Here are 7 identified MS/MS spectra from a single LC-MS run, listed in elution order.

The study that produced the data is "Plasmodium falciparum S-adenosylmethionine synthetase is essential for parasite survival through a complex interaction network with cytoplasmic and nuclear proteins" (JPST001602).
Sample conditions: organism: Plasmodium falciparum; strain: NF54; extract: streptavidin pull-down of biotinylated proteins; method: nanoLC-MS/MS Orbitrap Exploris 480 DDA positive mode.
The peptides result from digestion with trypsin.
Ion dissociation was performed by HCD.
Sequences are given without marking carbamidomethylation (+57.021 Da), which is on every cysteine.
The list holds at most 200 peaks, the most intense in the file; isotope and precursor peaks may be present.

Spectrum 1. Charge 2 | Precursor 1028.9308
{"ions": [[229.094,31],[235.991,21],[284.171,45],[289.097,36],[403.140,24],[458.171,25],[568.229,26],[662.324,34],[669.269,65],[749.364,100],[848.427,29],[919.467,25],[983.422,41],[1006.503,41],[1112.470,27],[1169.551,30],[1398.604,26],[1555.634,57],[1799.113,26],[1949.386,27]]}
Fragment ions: 568.229 y4+, 669.269 y5+ +T, 983.422 y8+ +SNI, 1112.470 y9+ +E, 1555.634 y13+, 289.097 b2+ +CQ, 403.140 b3+ +N
Call: CQNVTNNNESNITCCTK (fairly confident)
Precursor mass error: +3.0 ppm | Observed mass: 2055.847 Da | Order not fixed by the main ion series: C1-Q2, T5-N8, S10-I12, C14-K17

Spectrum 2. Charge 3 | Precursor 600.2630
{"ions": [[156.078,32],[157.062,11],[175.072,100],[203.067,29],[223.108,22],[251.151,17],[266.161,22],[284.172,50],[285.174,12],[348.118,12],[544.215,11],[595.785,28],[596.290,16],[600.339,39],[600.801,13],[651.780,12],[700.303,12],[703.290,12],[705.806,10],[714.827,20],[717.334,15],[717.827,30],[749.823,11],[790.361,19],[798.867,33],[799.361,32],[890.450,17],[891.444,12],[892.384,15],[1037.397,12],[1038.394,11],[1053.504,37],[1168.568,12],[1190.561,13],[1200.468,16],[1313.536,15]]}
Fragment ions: 284.172 y2+ +HK, 890.450 y7+, 1053.504 y8+ +Y, 1190.561 y9+ +H, 595.785 y9++, 717.334 y11++ +NE, 798.867 y12++ +Y, 203.067 b2+ +DS, 266.161 y2-H2O+, 348.118 b3-H2O+, 175.072 a2+, 251.151 internal-IH, 544.215 internal-YNEH, 285.174 y2+ iso1, 596.290 y9++ iso1
Call: DSYNEHYTNDYIHK (fairly confident)
Precursor mass error: +4.3 ppm | Observed mass: 1797.767 Da | Order not fixed by the main ion series: D1-S2, N4-E5, T8-I12, H13-K14

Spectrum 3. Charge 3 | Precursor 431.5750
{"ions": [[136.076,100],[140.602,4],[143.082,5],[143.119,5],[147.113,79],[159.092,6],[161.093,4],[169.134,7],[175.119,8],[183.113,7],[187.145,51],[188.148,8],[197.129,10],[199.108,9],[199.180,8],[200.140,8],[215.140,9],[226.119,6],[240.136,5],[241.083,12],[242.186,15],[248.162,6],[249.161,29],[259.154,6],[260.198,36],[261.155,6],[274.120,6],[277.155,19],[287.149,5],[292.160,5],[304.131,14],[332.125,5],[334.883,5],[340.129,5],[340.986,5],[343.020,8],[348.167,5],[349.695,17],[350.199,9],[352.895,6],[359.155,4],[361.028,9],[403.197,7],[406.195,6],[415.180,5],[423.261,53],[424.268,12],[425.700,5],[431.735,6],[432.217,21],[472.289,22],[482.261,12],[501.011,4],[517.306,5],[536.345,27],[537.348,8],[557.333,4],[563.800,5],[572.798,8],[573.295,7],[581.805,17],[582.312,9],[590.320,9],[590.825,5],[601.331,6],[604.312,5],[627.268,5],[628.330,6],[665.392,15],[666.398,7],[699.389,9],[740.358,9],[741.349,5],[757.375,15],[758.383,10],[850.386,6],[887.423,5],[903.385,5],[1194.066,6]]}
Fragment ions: 147.113 y1+ +K, 260.198 y2+ +I, 423.261 y3+ +Y, 536.345 y4+ +I, 665.392 y5+ +E, 590.320 y9++, 242.186 b2+ +LK, 628.330 b5+ +EEQ, 757.375 b6+ +E, 581.805 y9-NH3++, 482.261 b4-H2O+, 249.161 internal-IY-CO, 277.155 internal-IY, 406.195 internal-EIY, 136.076 immonium Y, 424.268 y3+ iso1, 537.348 y4+ iso1, 582.312 y9-NH3++ iso1, 590.825 y9++ iso1, 666.398 y5+ iso1, 758.383 b6+ iso1
Call: LKEEQEIYIK (confident)
Precursor mass error: +0.6 ppm | Observed mass: 1291.703 Da | Order not fixed by the main ion series: E3-Q5

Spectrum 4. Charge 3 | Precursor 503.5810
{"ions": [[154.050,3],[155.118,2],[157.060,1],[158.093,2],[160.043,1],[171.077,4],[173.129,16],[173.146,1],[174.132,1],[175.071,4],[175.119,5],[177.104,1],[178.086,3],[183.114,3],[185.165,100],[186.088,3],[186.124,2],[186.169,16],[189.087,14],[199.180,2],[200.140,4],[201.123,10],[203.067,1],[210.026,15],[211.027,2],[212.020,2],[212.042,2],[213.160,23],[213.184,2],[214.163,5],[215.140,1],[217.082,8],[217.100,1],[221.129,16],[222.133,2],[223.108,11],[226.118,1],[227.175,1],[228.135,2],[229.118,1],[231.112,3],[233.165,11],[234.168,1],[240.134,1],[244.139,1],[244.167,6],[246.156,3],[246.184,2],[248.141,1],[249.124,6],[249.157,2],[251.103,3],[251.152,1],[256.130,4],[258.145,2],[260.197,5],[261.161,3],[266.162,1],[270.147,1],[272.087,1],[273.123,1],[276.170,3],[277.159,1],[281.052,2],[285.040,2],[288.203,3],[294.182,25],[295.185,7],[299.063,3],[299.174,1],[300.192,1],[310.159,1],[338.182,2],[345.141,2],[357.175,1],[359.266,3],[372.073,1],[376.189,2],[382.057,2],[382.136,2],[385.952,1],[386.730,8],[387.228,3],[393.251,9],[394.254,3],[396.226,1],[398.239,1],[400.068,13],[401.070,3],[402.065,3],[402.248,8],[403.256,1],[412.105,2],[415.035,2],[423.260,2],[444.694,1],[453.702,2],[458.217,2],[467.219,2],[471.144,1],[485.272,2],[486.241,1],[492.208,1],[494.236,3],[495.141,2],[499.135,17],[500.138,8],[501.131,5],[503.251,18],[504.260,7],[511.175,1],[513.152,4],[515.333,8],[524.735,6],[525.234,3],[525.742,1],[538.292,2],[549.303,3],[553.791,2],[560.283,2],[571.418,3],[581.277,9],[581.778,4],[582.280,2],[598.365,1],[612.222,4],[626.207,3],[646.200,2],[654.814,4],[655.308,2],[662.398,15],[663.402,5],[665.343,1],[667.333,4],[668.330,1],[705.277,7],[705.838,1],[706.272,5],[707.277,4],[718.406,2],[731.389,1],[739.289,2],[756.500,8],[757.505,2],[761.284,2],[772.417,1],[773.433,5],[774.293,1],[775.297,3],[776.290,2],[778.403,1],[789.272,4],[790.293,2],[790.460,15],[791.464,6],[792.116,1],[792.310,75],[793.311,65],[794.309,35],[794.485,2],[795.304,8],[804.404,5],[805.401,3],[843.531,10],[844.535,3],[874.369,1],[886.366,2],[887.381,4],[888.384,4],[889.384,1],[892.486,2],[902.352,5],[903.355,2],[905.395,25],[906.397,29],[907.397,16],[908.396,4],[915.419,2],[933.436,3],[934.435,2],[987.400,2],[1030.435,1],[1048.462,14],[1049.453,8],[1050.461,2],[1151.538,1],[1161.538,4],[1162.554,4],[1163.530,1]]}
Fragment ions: 260.197 y2+ +IK, 423.260 y3+ +Y, 538.292 y4+ +D, 667.333 y5+ +E, 804.404 y6+ +H, 933.436 y7+ +E, 467.219 y7++, 1048.462 y8+ +D, 524.735 y8++, 1161.538 y9+ +I, 581.277 y9++, 654.814 y10++ +F, 201.123 b2+ +VT, 915.419 y7-H2O+, 458.217 y7-H2O++, 1030.435 y8-H2O+, 183.114 b2-H2O+, 173.129 a2+, 174.132 a2+ iso1, 525.234 y8++ iso1, 581.778 y9++ iso1, 582.280 y9++ iso2, 668.330 y5+ iso1, 805.401 y6+ iso1, 934.435 y7+ iso1
Call: VTFIDEHEDYIK (fairly confident)
Precursor mass error: +1.1 ppm | Observed mass: 1507.721 Da | Order not fixed by the main ion series: V1-T2, I11-K12

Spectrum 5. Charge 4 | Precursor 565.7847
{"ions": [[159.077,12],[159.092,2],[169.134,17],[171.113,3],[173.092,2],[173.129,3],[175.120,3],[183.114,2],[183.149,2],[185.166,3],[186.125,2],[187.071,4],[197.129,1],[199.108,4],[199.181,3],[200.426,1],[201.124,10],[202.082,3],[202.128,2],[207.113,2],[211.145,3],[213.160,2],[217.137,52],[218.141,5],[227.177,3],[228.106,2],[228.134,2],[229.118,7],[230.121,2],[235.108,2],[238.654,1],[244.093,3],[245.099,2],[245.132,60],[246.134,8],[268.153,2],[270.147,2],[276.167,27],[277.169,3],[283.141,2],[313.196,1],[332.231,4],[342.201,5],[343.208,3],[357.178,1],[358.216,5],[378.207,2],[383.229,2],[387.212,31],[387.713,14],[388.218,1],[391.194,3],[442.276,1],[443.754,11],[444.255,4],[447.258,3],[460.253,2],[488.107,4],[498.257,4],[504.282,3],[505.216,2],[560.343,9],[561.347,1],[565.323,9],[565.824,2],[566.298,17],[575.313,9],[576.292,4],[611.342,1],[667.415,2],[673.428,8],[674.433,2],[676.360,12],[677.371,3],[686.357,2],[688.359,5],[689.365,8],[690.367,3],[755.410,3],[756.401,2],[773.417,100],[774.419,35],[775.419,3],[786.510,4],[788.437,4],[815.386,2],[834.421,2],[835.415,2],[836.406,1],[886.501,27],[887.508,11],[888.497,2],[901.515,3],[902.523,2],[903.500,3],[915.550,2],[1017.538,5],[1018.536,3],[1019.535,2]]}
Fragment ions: 332.231 y3+ +GKK, 447.258 y4+ +D, 560.343 y5+ +L, 673.428 y6+ +I, 786.510 y7+ +L, 915.550 y8+ +E, 187.071 b2+ +DA, 159.077 a2+, 561.347 y5+ iso1, 674.433 y6+ iso1
Call: DATNEHAYESLNELILDGKK (fairly confident)
Precursor mass error: +3.4 ppm | Observed mass: 2259.110 Da | Order not fixed by the main ion series: D1-A2, T3-N12, G18-K20
Likely co-fragmented peptide: IMLPTAIDTR (2+), giving 175.120 y1+, 245.132 b2+, 276.167 y2+, 358.216 b3+, 391.194 y3+, 504.282 y4+, 575.313 y5+, 773.417 y7+, 886.501 y8+, 1017.538 y9+

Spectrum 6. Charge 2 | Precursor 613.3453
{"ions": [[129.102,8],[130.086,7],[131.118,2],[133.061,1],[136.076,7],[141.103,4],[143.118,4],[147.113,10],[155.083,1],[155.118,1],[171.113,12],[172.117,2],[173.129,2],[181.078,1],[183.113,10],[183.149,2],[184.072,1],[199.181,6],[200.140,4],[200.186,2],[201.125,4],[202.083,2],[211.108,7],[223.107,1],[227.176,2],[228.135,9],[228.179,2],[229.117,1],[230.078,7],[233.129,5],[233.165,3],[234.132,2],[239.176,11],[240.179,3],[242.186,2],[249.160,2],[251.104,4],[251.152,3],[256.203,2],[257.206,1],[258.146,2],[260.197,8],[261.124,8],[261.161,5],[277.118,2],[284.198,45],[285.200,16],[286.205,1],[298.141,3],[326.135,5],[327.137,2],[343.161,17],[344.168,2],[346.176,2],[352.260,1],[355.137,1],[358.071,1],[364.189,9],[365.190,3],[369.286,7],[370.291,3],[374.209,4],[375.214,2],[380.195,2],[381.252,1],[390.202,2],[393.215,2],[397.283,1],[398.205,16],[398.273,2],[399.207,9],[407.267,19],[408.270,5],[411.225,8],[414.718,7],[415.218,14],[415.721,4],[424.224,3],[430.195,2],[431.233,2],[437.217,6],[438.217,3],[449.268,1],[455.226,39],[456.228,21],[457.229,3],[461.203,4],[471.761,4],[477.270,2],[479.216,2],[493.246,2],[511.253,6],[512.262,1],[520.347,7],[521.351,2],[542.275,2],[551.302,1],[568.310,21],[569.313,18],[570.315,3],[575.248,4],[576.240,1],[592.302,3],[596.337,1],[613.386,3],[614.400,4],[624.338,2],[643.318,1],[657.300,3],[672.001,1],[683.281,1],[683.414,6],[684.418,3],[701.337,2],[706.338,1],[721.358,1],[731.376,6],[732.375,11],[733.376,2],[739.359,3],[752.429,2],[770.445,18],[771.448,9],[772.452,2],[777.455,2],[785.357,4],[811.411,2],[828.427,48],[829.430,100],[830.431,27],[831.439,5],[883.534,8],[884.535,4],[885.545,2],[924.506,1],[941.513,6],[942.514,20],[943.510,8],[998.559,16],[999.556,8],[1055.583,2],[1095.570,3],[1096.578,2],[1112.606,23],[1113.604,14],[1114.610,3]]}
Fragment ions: 147.113 y1+ +K, 260.197 y2+ +L, 407.267 y3+ +F, 520.347 y4+ +I, 683.414 y5+ +Y, 770.445 y6+ +S, 883.534 y7+ +L, 998.559 y8+ +D, 1112.606 y9+ +N, 228.135 b2+ +IN, 343.161 b3+ +D, 706.338 b6+ +LSY, 129.102 y1-H2O+, 130.086 y1-NH3+, 242.186 y2-H2O+, 752.429 y6-H2O+, 1095.570 y9-NH3+, 211.108 b2-NH3+, 326.135 b3-NH3+, 200.140 a2+, 346.176 internal-LSY-H2O, 364.189 internal-LSY, 424.224 internal-YIF, 430.195 internal-NDLS, 477.270 internal-LSYI, 479.216 internal-DLSY, 511.253 internal-SYIF, 136.076 immonium Y, 327.137 b3-NH3+ iso1, 344.168 b3+ iso1, 365.190 internal-LSY iso1, 408.270 y3+ iso1, 521.351 y4+ iso1, 684.418 y5+ iso1, 771.448 y6+ iso1, 772.452 y6+ iso2, 884.535 y7+ iso1, 885.545 y7+ iso2, 999.556 y8+ iso1, 1096.578 y9-NH3+ iso1, 1113.604 y9+ iso1, 1114.610 y9+ iso2
Call: INDLSYIFLK (confident)
Precursor mass error: +0.5 ppm | Observed mass: 1224.676 Da | Order not fixed by the main ion series: none
Likely co-fragmented peptide: HIYQDQMFELFIQK (3+), giving 251.152 b2+, 542.275 b4+, 657.300 b5+, 777.455 y6+, 785.357 b6+

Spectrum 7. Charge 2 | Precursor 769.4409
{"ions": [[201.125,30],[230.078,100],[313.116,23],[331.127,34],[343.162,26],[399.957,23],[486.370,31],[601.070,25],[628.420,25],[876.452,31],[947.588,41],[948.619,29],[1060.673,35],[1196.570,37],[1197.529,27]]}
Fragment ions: 486.370 y4+, 947.588 y8+, 1060.673 y9+ +L, 230.078 b2+ +DN, 331.127 b3+ +T, 313.116 b3-H2O+
Call: DNTFLNYAIILIK (fairly confident)
Precursor mass error: +7.8 ppm | Observed mass: 1536.867 Da | Order not fixed by the main ion series: D1-N2, N6-I9, I10-K13